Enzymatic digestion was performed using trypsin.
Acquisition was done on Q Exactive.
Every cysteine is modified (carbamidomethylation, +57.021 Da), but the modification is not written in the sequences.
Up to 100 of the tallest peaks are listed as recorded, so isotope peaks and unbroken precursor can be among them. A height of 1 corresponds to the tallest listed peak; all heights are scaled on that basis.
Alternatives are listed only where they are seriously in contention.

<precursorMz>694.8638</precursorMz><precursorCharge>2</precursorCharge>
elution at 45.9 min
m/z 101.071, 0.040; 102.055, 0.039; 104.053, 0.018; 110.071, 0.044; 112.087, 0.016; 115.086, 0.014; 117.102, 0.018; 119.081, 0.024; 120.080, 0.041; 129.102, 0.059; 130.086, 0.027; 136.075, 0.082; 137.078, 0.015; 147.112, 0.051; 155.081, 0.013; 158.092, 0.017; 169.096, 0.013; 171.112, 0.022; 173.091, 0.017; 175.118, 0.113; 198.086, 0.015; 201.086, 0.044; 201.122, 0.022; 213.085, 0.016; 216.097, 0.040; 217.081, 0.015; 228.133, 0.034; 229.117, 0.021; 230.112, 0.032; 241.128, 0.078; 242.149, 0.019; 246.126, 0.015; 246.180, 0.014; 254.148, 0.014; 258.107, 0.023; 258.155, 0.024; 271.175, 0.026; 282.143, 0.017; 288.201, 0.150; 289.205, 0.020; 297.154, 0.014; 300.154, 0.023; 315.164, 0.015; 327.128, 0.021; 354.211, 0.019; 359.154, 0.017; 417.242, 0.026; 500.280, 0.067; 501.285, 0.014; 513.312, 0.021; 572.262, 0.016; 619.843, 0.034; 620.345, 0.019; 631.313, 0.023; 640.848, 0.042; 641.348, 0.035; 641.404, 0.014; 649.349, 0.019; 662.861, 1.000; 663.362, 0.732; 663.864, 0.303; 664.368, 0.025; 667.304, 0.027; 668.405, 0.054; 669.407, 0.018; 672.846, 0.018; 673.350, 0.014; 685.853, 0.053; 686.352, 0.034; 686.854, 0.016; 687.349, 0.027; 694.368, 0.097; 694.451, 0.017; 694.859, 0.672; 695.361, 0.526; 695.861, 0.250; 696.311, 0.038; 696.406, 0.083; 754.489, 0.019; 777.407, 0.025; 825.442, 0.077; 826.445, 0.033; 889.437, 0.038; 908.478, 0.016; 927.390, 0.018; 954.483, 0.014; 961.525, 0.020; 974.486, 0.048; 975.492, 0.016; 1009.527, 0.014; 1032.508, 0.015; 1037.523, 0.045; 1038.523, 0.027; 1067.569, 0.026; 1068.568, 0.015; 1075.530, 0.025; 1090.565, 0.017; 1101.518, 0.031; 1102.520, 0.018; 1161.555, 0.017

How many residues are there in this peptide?
Its length is 11 residues.

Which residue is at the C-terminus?
R, that is, arginine.

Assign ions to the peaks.
* 102.055 = immonium E
* 104.053 = immonium M
* 112.087 = immonium R-NH3
* 158.092 = y1-NH3
* 175.118 = y1
* 241.128 = b2-NH3
* 258.155 = b2
* 271.175 = y2-NH3
* 288.201 = y2
* 289.205 = y2 13C
* 354.211 = b3-NH3
* 417.242 = y3
* 500.280 = b4
* 501.285 = b4 13C
* 662.861 = precursor-CH4SO^2
* 663.362 = precursor-CH4SO^2 13C
* 663.864 = precursor-CH4SO^2 13C2
* 664.368 = precursor-CH4SO^2 13C3
* 685.853 = precursor-H2O^2
* 686.352 = precursor-H2O^2 13C
* 686.854 = precursor-H2O^2 13C2
* 694.859 = precursor^2
* 695.361 = precursor^2 13C
* 695.861 = precursor^2 13C2
* 825.442 = y7-CH4SO
* 826.445 = y7-CH4SO 13C
* 889.437 = y7
* 908.478 = b8-CH4SO
* 954.483 = y8-CH4SO
* 1037.523 = b9-CH4SO
* 1038.523 = b9-CH4SO 13C
* 1067.569 = y9-CH4SO
* 1068.568 = y9-CH4SO 13C
* 1101.518 = b9
* 1102.520 = b9 13C

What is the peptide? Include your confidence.
TRLEPVM(ox)EELR
Conf.: very high, 99%
Competing matches: none found